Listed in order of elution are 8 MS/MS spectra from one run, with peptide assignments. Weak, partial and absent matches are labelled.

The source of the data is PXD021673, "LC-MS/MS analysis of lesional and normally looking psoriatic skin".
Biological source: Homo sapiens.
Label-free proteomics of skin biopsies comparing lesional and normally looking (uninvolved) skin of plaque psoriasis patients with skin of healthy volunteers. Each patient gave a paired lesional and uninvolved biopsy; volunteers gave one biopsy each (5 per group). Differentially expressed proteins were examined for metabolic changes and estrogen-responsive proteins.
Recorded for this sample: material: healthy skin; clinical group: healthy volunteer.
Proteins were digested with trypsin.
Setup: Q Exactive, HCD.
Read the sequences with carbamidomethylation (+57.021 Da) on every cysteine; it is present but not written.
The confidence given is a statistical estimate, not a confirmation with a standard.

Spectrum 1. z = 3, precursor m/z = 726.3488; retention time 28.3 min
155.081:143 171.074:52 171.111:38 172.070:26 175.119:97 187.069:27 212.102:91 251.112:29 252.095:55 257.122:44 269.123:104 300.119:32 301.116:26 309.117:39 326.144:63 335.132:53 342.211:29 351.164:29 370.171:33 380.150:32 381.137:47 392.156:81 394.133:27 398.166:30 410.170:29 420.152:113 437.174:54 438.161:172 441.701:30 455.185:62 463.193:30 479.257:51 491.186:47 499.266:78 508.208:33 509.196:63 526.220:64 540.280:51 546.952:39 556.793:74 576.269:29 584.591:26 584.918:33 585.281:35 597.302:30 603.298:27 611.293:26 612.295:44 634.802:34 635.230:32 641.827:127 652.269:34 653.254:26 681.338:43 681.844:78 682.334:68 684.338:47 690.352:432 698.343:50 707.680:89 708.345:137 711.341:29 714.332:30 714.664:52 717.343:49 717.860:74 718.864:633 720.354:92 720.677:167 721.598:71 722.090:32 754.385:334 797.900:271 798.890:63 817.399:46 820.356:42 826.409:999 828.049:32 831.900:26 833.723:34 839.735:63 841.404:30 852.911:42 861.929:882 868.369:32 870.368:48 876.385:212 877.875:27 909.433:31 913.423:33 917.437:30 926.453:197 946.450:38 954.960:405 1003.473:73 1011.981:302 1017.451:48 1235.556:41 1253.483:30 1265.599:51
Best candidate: GPNGEAGSAGPP(ox)GPP(ox)GLRGSP(ox)GSR
Confidence: fair
Close rivals: none
Annotated peaks: 826.409 = y18^2, 861.929 = y19^2, 718.864 = y15^2, 690.352 = y14^2, 954.960 = y21^2, 754.385 = y16^2, 1011.981 = y22^2, 797.900 = y17^2, 926.453 = y20^2, 438.161 = b5-NH3, 720.677 = precursor-NH3^3, 155.081 = b2, 641.827 = y13^2, 269.123 = b3, 175.119 = y1, 212.102 = internal PN, 499.266 = y10-H2O^2, 681.844 = y14-NH3^2, 556.793 = y11^2, 1003.473 = y22-NH3^2, 526.220 = b6, 509.196 = b6-NH3, 326.144 = b4, 455.185 = b5, 252.095 = b3-NH3, 437.174 = b5-H2O, 171.074 = internal P(ox)G, 817.399 = y18-H2O^2, 309.117 = b4-NH3, 946.450 = y21-NH3^2, 171.111 = internal GL, 652.269 = b8-H2O, 398.166 = internal PNGE, 917.437 = y20-H2O^2, 576.269 = y6, 251.112 = b3-H2O, 187.069 = internal GE, 653.254 = b8-NH3, 172.070 = internal NG, 301.116 = internal NGE

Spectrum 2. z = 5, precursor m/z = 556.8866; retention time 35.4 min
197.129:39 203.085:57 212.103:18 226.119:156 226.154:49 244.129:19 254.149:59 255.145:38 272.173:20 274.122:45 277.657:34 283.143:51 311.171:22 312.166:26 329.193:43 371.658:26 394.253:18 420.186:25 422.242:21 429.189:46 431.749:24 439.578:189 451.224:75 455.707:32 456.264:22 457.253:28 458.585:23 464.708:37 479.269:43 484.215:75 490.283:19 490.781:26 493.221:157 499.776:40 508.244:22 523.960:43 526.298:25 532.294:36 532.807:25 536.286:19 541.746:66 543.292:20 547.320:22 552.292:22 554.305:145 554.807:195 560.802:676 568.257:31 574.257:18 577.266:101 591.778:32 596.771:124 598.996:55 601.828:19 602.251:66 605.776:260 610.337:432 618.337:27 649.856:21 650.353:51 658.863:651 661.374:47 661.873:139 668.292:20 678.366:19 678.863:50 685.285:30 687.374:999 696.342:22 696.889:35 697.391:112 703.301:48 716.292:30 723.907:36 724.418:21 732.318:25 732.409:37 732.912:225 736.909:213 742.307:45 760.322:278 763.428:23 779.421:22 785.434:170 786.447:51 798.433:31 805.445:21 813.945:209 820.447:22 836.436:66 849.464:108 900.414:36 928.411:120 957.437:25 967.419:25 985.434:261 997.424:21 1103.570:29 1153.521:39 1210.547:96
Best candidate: SGDRGETGPAGPAGPVGPVGARGPAGPQGPR selected as M+1
Confidence: firm
Close rivals: none
Annotated peaks: 687.374 = y15^2, 560.802 = y12^2, 658.863 = y14^2, 610.337 = y13^2, 760.322 = b8, 985.434 = b11, 605.776 = b14^2, 736.909 = y16^2, 813.945 = y18^2, 439.578 = y14^3, 785.434 = y17^2, 493.221 = b11^2, 226.119 = internal PQ, 554.305 = y5, 596.771 = b14-H2O^2, 928.411 = b10, 849.464 = y19^2, 577.266 = b13^2, 1210.547 = b14, 484.215 = b11-H2O^2, 836.436 = y9, 602.251 = b6, 541.746 = b12^2, 254.149 = internal GPV, 598.996 = y20^3, 650.353 = y14-NH3^2, 678.863 = y15-NH3^2, 703.301 = b7, 429.189 = b9^2, 742.307 = b8-H2O, 329.193 = y3, 523.960 = y17^3, 197.129 = internal PV, 1153.521 = b13, 255.145 = y2-NH3, 464.708 = b10^2, 532.294 = y11^2, 900.414 = a10, 277.657 = y5^2, 455.707 = b10-H2O^2, 568.257 = b13-H2O^2, 685.285 = b7-H2O, 1103.570 = y12-NH3, 457.253 = y4, 312.166 = y3-NH3, 371.658 = b8-H2O^2, 420.186 = b9-H2O^2, 957.437 = a11, 967.419 = b11-H2O, 458.585 = y15^3, 311.171 = internal GPVG, 779.421 = y8, 552.292 = y12-NH3^2, 422.242 = internal PAGPV, 272.173 = y2, 601.828 = y13-NH3^2, 574.257 = a6

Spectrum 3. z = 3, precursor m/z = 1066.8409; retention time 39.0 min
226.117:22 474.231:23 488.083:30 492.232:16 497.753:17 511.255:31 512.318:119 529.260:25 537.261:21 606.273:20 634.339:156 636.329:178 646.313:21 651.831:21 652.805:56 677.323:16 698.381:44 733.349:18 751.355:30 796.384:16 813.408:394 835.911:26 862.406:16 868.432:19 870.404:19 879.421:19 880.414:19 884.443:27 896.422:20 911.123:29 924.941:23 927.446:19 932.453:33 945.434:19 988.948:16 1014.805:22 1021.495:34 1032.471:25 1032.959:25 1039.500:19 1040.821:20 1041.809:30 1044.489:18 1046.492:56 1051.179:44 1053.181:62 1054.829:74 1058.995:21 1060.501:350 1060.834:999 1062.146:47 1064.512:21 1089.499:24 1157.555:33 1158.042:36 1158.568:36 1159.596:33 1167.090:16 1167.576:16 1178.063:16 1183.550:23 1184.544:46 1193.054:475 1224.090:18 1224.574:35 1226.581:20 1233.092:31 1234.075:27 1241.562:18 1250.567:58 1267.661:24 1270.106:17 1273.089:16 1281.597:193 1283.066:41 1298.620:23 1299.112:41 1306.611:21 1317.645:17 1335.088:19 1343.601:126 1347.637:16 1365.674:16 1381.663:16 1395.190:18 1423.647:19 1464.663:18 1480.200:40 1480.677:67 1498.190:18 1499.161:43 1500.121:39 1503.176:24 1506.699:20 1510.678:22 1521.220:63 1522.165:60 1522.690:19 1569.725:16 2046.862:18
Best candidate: RLLEGEDAHLSSSQFSSGSQSSRDVTSSSR selected as M+1
Confidence: firm
Close rivals: none
Annotated peaks: 1060.834 = precursor-NH3^3, 1193.054 = y23^2, 813.408 = b7, 1060.501 = precursor-H2O^3, 1281.597 = b24^2, 636.329 = y6, 1343.601 = y26^2, 512.318 = b4, 1521.220 = y29^2, 1250.567 = y24^2, 1184.544 = y23-NH3^2, 698.381 = b6, 1021.495 = b9, 511.255 = b9^2, 751.355 = y7, 884.443 = b8, 835.911 = b15^2, 1032.471 = y20^2, 1503.176 = b29-H2O^2, 1510.678 = y15-NH3, 1058.995 = b20^2, 537.261 = y5, 646.313 = b12-NH3^2, 1506.699 = b14-NH3, 879.421 = b16^2, 945.434 = y18^2, 1423.647 = y14-NH3, 1335.088 = y26-NH3^2, 1464.663 = y28^2, 1241.562 = y24-H2O^2, 1224.090 = b23^2, 733.349 = y7-H2O, 497.753 = y9^2, 1273.089 = b24-NH3^2, 796.384 = b7-NH3, 677.323 = y13^2, 1381.663 = b26^2, 988.948 = y19^2

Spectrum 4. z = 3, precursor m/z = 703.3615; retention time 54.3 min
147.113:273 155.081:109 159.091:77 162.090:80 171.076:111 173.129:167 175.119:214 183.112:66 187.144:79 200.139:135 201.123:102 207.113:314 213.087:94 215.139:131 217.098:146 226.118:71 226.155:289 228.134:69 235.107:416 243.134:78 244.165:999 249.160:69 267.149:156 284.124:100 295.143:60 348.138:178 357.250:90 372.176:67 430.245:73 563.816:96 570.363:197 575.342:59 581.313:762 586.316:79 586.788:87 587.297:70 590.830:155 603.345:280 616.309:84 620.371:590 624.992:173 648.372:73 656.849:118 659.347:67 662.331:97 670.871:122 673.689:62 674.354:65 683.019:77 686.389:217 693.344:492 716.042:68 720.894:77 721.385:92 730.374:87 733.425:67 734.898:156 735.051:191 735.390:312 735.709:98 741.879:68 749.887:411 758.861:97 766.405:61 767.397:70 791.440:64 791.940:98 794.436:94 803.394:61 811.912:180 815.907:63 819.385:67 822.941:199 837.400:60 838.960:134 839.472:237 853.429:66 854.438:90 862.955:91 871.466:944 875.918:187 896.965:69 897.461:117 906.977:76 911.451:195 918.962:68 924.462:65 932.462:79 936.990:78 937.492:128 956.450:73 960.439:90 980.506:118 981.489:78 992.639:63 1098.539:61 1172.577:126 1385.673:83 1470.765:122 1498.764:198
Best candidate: FSMPGFKGEGREVDVNLPK selected as M+1
Confidence: firm
Close rivals: none
Annotated peaks: 244.165 = y2, 871.466 = y16^2, 581.313 = y16^3, 235.107 = b2, 207.113 = a2, 226.155 = y2-H2O, 147.113 = y1, 822.941 = y15^2, 570.363 = y5, 875.918 = b16^2, 348.138 = b3-H2O, 624.992 = y17^3, 217.098 = b2-H2O, 937.492 = y17^2 iso1, 656.849 = y12^2, 980.506 = y18^2, 563.816 = y10^2, 794.436 = y14^2, 862.955 = y16-NH3^2, 357.250 = y3, 616.309 = internal PGFKGE, 932.462 = b17^2, 936.990 = y17^2, 720.894 = y13^2, 430.245 = internal PGFK

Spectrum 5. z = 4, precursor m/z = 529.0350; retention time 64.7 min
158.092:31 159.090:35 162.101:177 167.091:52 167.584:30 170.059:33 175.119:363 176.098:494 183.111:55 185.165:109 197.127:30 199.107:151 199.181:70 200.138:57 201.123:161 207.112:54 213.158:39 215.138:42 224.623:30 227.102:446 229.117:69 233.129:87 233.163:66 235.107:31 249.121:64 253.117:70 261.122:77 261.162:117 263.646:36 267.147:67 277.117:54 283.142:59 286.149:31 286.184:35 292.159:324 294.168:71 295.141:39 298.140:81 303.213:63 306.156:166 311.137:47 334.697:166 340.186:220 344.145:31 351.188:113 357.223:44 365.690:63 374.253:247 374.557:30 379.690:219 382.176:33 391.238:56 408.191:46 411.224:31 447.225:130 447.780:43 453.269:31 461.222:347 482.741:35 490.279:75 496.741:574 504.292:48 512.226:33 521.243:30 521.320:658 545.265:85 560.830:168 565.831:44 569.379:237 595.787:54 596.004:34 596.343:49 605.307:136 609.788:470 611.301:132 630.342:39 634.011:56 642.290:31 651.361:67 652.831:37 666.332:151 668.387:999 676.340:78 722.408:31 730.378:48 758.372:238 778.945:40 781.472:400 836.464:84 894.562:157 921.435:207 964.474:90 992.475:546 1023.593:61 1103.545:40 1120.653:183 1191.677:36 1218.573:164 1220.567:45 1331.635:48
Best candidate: no confident match

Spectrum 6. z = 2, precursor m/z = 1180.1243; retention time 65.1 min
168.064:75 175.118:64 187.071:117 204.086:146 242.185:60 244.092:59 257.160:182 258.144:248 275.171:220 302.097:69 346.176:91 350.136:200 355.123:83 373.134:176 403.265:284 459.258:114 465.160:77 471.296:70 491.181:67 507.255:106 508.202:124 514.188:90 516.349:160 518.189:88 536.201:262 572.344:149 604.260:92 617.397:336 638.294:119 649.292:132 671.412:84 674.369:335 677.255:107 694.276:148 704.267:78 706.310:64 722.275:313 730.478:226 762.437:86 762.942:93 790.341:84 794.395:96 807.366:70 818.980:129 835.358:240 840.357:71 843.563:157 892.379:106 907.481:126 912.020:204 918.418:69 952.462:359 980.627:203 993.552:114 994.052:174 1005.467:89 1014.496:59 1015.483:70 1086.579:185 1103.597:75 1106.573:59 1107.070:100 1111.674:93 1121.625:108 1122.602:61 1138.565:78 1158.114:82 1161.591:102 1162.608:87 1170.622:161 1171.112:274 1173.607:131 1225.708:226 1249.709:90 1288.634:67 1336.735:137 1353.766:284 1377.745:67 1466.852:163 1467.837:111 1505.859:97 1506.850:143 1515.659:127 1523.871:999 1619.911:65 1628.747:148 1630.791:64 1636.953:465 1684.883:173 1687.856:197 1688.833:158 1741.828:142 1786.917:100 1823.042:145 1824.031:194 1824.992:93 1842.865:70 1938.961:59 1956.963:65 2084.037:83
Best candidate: ADGEYWLGLQNMHLLTLKQK selected as M+1
Confidence: firm
Close rivals: none
Annotated peaks: 1523.871 = y13, 1636.953 = y14, 617.397 = y5, 722.275 = b6, 403.265 = y3, 1353.766 = y11, 1171.112 = precursor-NH3^2, 536.201 = b5, 258.144 = y2-NH3, 835.358 = b7, 730.478 = y6, 1225.708 = y10, 275.171 = y2, 912.020 = y15^2, 980.627 = y8, 350.136 = internal GEY, 1824.031 = y15 iso1, 1086.579 = y18^2, 257.160 = y2-H2O, 373.134 = b4, 994.052 = y16^2 iso1, 1466.852 = y12, 1170.622 = precursor-H2O^2, 516.349 = y4, 843.563 = y7, 1628.747 = b14, 1823.042 = y15, 1506.850 = y13-NH3, 1741.828 = b15, 1336.735 = y11-NH3, 818.980 = y14^2, 1515.659 = b13, 508.202 = a5, 187.071 = b2, 993.552 = y16^2, 892.379 = b8, 1107.070 = b19^2 iso1, 1505.859 = y13-H2O, 1111.674 = y9, 762.942 = y13^2 iso1, 1005.467 = b9, 518.189 = b5-H2O, 762.437 = y13^2, 355.123 = b4-H2O, 2084.037 = b18, 704.267 = b6-H2O, 465.160 = internal DGEY, 1842.865 = b16, 807.366 = a7, 302.097 = internal DGE, 1619.911 = y14-NH3, 242.185 = internal LK, 1106.573 = b19^2, 244.092 = b3

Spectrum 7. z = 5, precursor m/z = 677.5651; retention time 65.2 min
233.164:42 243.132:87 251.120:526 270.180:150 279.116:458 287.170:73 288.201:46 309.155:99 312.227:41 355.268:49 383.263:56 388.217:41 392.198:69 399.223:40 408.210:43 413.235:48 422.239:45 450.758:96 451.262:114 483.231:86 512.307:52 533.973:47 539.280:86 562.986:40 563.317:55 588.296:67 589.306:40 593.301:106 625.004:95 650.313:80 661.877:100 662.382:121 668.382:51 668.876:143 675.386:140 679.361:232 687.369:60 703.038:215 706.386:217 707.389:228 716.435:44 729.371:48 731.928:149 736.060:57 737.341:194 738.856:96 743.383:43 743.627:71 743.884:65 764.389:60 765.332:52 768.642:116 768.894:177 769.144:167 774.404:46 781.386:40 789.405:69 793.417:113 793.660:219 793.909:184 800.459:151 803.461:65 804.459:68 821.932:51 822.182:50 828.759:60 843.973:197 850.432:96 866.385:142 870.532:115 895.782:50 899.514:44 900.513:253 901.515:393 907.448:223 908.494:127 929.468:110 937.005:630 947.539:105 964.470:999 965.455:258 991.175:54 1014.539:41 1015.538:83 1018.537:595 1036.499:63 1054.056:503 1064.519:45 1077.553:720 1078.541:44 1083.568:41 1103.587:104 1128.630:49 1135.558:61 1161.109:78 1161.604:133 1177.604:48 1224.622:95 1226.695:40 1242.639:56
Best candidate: VLVTGKTAEYDVAYGESHLFRVPSYQALLR selected as M+1
Confidence: good
Close rivals: none
Annotated peaks: 937.005 = y16^2, 1018.537 = y17^2, 1054.056 = y18^2, 900.513 = b9 iso1, 679.361 = y17^3, 703.038 = y18^3, 843.973 = y14^2, 800.459 = y13^2, 731.928 = y12^2, 675.386 = y11^2, 1161.604 = y20^2 iso1, 908.494 = y15^2, 1103.587 = y19^2, 625.004 = y16^3, 1161.109 = y20^2, 287.170 = internal TGK, 828.759 = y21^3, 736.060 = y19^3, 1242.639 = y21^2, 563.317 = y14^3 iso1, 1177.604 = b11, 533.973 = y13^3, 288.201 = y2, 774.404 = y20^3, 899.514 = b9, 388.217 = internal TGKT, 312.227 = b3, 562.986 = y14^3, 589.306 = b11^2

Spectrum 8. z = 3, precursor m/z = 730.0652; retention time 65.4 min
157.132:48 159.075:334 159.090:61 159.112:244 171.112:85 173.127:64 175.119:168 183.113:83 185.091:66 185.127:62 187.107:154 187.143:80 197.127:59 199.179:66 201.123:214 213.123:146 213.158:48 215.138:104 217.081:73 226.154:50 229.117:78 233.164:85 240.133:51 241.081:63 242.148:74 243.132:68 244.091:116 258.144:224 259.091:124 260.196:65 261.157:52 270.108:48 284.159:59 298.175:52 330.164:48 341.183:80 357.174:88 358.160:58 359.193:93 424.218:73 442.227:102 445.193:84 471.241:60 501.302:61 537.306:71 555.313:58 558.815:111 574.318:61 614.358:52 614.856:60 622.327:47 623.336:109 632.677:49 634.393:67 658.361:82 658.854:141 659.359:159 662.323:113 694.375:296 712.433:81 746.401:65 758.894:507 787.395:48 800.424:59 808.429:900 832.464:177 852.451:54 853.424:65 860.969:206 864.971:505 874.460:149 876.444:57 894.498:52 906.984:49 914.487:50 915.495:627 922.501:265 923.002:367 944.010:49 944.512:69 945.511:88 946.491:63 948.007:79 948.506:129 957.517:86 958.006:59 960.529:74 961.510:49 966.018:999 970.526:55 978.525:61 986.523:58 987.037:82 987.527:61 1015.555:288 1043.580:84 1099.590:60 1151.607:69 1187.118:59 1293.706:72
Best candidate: SAVTTLVEAAERQPLQATFR
Confidence: firm
Close rivals: none
Annotated peaks: 966.018 = y17^2, 808.429 = y14^2, 915.495 = y16^2, 758.894 = y13^2, 864.971 = y15^2, 159.075 = b2, 694.375 = y12^2, 1015.555 = y18^2, 258.144 = b3, 201.123 = internal VT, 832.464 = y7, 175.119 = y1, 659.359 = y11^2 iso1, 874.460 = b17-H2O^2, 658.854 = y11^2, 558.815 = y9^2, 623.336 = y10^2, 215.138 = internal TL, 442.227 = b5-H2O, 359.193 = b4, 171.112 = internal AV, 183.113 = internal VT-H2O, 341.183 = b4-H2O, 187.143 = internal TL-CO, 229.117 = internal VE, 960.529 = y8, 242.148 = internal LQ, 173.127 = internal VT-CO, 1099.590 = y9-NH3, 197.127 = internal TL-H2O, 555.313 = b6-H2O, 240.133 = b3-H2O, 906.984 = y16-NH3^2, 213.158 = internal LV, 622.327 = y5